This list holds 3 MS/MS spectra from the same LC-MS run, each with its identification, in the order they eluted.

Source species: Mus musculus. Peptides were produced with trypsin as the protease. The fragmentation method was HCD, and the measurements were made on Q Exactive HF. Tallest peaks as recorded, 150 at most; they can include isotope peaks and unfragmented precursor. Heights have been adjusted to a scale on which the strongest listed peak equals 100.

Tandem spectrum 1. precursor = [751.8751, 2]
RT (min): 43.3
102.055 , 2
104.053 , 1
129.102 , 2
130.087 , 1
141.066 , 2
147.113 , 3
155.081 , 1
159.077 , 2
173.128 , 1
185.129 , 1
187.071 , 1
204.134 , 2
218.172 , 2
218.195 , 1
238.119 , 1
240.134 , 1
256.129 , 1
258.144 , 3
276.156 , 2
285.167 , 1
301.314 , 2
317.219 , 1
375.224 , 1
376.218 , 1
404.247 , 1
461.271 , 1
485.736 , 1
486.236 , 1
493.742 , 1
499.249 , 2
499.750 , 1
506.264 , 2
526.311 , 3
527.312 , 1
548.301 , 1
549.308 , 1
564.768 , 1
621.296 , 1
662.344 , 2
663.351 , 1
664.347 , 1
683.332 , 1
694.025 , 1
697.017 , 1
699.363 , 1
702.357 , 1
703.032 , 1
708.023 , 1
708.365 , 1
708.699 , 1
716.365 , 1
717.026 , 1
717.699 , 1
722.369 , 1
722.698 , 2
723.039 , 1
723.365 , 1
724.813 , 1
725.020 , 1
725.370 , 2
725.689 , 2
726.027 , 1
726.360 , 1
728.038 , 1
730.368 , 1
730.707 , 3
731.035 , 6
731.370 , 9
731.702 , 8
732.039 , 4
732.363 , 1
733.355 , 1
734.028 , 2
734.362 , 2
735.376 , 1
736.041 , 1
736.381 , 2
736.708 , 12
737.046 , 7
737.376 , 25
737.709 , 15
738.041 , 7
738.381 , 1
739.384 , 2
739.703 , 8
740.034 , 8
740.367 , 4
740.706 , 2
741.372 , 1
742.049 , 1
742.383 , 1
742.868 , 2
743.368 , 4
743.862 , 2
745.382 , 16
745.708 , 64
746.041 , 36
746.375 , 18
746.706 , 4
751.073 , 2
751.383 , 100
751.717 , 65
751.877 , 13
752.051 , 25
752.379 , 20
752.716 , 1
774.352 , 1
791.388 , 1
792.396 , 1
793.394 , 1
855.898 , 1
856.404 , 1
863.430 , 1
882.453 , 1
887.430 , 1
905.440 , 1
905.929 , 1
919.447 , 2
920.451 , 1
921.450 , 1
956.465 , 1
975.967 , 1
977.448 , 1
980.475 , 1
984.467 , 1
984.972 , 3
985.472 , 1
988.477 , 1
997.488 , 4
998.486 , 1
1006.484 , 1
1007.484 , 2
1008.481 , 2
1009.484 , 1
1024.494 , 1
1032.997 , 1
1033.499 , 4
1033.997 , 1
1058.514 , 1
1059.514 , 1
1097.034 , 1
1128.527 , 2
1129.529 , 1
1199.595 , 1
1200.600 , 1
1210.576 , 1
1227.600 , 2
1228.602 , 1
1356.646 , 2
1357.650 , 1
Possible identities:
1. QRIQPQMDMVEK: 90%
Peak assignments: 752.38 parent++ 13C, 751.88 parent++, 997.49 b8+, 743.37 parent-NH3++, 147.11 y1+, 526.31 b4+, 258.14 y2-H2O+, 276.16 y2+, 129.10 y1-H2O+, 499.25 b8++, 1128.53 b9+, 1227.60 b10+, 1356.65 b11+, 102.06 E immonium, 506.26 y4+, 742.87 parent-H2O++, 130.09 y1-NH3+, 564.77 b9++, 998.49 b8+ 13C, 375.22 y3+, 977.45 y8+, 499.75 b8++ 13C, 104.05 M immonium, 1228.60 b10+ 13C, 1129.53 b9+ 13C, 285.17 b2+, 1357.65 b11+ 13C, 527.31 b4+ 13C, 376.22 b6++, 1210.58 b10-NH3+, 621.30 y5+
Probable second peptide in the scan: GEPGTVGRVDCTASGAENSGSLGK/3 at m/z 750.35, with 187.07 b2+, 204.13 y2+, 317.22 y3+, 461.27 y5+, 548.30 y6+, 662.34 y7+, 791.39 y8+, 919.45 y10+, 1006.48 y11+

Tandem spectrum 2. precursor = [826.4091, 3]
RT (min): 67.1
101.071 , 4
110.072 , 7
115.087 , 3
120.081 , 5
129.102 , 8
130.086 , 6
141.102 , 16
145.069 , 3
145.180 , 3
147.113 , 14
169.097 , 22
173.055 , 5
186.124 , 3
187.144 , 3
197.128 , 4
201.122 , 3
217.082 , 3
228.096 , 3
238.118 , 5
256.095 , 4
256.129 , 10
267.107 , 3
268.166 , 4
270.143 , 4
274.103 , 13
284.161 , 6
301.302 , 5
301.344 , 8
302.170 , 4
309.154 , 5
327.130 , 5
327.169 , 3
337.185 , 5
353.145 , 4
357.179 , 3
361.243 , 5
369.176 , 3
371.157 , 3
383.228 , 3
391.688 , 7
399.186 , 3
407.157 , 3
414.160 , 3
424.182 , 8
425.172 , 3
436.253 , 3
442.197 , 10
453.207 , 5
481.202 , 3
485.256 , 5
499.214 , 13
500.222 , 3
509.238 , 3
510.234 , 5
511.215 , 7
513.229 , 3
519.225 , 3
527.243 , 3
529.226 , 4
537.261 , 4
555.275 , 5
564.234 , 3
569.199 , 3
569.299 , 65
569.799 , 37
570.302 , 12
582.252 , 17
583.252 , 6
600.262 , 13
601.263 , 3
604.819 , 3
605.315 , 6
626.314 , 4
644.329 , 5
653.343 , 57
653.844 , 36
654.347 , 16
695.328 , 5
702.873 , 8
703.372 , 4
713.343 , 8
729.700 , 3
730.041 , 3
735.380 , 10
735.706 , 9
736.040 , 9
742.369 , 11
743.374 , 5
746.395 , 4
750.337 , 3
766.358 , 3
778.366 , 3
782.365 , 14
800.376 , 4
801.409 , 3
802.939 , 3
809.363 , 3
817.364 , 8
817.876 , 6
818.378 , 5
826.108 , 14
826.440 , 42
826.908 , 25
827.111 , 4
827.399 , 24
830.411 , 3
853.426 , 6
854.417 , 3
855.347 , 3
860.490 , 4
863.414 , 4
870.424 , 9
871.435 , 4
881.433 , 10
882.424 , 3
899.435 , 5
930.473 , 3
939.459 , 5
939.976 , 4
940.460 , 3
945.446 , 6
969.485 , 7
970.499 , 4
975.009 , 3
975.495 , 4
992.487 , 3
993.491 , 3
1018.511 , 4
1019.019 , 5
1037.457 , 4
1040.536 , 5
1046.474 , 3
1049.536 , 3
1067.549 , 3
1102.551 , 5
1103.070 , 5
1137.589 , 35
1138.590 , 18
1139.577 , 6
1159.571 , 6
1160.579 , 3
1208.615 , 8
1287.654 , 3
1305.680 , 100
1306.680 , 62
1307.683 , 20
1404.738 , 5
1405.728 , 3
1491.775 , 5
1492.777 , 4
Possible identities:
1. GDTPASAGDTLSVPAPAVQHEDTIK: 99%
Peak assignments: 1305.68 y12+, 569.30 y10++, 1306.68 y12+ 13C, 653.34 y12++, 569.80 y10++ 13C, 653.84 y12++ 13C, 1137.59 y10+, 169.10 PA internal, 1307.68 y12+ 13C2, 1138.59 y10+ 13C, 582.25 b7-H2O+, 654.35 y12++ 13C2, 141.10 PA-CO internal, 147.11 y1+, 274.10 b3+, 499.21 PASAGD internal, 600.26 b7+, 570.30 y10++ 13C2, 742.37 y6+, 256.13 PAS internal, 442.20 b5+, 735.38 y22+++, 870.42 y7+, 129.10 y1-H2O+, 702.87 y13++, 424.18 b5-H2O+, 1208.62 y11+, 969.49 y8+, 511.22 b6-H2O+, 110.07 H immonium, 605.32 y5+, 583.25 b7-H2O+ 13C, 284.16 SVP internal, 130.09 y1-NH3+, 1404.74 y13+, 1491.78 y14+, 173.06 b2+, 1019.02 y20++ 13C, 1102.55 y22++, 337.19 PAPA internal, 361.24 y3+, 1040.54 y9+, 743.37 y6+ 13C, 485.26 y8++, 238.12 PAS-H2O internal, 644.33 y12-H2O++, 270.14 TPA internal, 1018.51 y20++, 871.44 y7+ 13C, 197.13 VP internal, 302.17 TLS internal, 101.07 Q immonium, 353.15 b4-H2O+, 1492.78 y14+ 13C, 746.40 y14++, 268.17 VPA internal, 529.23 b6+, 703.37 y13++ 13C, 256.10 b3-H2O+, 327.17 PASA internal, 604.82 y11++, 992.49 b21-H2O++, 1287.65 y12-H2O+, 436.25 PAPAV internal, 802.94 y15++, 500.22 PASAGD internal 13C, 930.47 y18-H2O++, 601.26 b7+ 13C, 217.08 DT internal, 267.11 HE internal, 357.18 TPAS internal, 201.12 LS internal, 975.01 y19++, 855.35 b10-H2O+, 371.16 b4+

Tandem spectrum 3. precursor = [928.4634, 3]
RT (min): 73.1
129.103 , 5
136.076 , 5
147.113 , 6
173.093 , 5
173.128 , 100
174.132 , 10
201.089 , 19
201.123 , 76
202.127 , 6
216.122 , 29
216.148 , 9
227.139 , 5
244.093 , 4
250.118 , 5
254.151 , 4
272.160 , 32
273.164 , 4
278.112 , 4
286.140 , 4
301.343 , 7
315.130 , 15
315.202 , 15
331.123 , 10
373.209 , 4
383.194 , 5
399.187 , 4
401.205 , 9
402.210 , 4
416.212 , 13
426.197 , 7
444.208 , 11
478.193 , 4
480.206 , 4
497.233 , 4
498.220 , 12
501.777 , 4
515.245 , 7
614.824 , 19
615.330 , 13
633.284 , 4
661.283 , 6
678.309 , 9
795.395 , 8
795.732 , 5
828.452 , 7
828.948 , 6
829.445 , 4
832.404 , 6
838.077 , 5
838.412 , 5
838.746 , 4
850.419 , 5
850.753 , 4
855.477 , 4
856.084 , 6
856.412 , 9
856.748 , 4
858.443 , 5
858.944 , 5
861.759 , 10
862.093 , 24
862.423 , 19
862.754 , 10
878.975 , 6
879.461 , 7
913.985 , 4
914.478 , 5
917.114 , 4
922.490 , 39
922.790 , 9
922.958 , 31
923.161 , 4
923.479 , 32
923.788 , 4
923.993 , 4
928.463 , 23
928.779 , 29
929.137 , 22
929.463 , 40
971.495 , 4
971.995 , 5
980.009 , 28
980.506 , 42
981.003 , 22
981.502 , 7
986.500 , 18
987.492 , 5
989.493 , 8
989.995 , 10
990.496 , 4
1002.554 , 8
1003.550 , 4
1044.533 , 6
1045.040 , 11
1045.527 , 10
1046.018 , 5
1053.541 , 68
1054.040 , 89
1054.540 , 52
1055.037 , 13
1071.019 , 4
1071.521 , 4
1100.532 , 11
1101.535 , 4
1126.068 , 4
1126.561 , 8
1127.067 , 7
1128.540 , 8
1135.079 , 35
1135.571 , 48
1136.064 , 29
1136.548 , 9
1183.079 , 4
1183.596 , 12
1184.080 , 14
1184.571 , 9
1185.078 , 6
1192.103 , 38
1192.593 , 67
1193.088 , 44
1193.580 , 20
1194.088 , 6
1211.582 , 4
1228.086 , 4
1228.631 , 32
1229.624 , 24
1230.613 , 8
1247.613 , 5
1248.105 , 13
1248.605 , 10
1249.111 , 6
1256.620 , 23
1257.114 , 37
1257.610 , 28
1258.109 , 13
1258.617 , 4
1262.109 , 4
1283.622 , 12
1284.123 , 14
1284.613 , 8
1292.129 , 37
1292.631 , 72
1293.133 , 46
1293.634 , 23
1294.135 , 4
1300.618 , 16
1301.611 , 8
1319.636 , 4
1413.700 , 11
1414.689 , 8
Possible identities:
1. SLAENYFDSTGRLTPEFSHRLTNK: 99%
Peak assignments: 173.13 a2+, 1054.04 y18++ 13C, 201.12 b2+, 1292.63 y22++ 13C, 1053.54 y18++, 1054.54 y18++ 13C2, 1135.57 y19++ 13C, 1293.13 y22++ 13C2, 980.51 y17++ 13C, 922.49 y16++, 1192.10 y20++, 1292.13 y22++, 1257.11 y21++ 13C, 1135.08 y19++, 1228.63 y10+, 272.16 b3+, 1136.06 y19++ 13C2, 1257.61 y21++ 13C2, 980.01 y17++, 1229.62 y10+ 13C, 862.09 y22+++ 13C, 928.46 parent+++, 1293.63 y22++ 13C3, 1256.62 y21++, 981.00 y17++ 13C2, 862.42 y22+++ 13C2, 201.09 AE internal, 614.82 y10++, 315.13 AEN internal, 1284.12 y22-NH3++ 13C, 1258.11 y21++ 13C3, 1055.04 y18++ 13C3, 615.33 y10++ 13C, 1248.11 y21-NH3++, 498.22 b5-NH3+, 1283.62 y22-NH3++, 1045.04 y18-H2O++ 13C, 861.76 y22+++, 862.75 y22+++ 13C3, 174.13 a2+ 13C, 1248.61 y21-NH3++ 13C, 401.21 b4+, 678.31 b6+, 922.79 parent-NH3+++, 1126.56 y19-NH3++, 1002.55 y8+, 981.50 y17++ 13C3, 515.25 b5+, 1127.07 y19-NH3++ 13C, 828.45 y14++, 202.13 b2+ 13C, 878.98 y15++, 828.95 y14++ 13C, 1044.53 y18-H2O++, 661.28 b6-NH3+, 147.11 y1+, 1249.11 y21-NH3++ 13C2, 173.09 y3-NH3++, 129.10 y1-H2O+, 1247.61 y21-H2O++, 972.00 y17-NH3++ 13C, 838.41 y21+++ 13C, 838.08 y21+++, 250.12 NY-CO internal, 383.19 b4-H2O+, 136.08 Y immonium, 1183.08 y20-H2O++, 244.09 EN internal, 1211.58 b21++, 273.16 b3+ 13C, 478.19 AENY internal, 971.50 y17-NH3++, 254.15 b3-H2O+, 1126.07 y19-H2O++, 913.99 y16-NH3++, 1003.55 y8+ 13C, 497.23 b5-H2O+, 402.21 STGR internal, 829.45 y14++ 13C2, 855.48 y7+, 501.78 y8++, 1262.11 b22++, 838.75 y21+++ 13C2, 278.11 NY internal, 373.21 a4+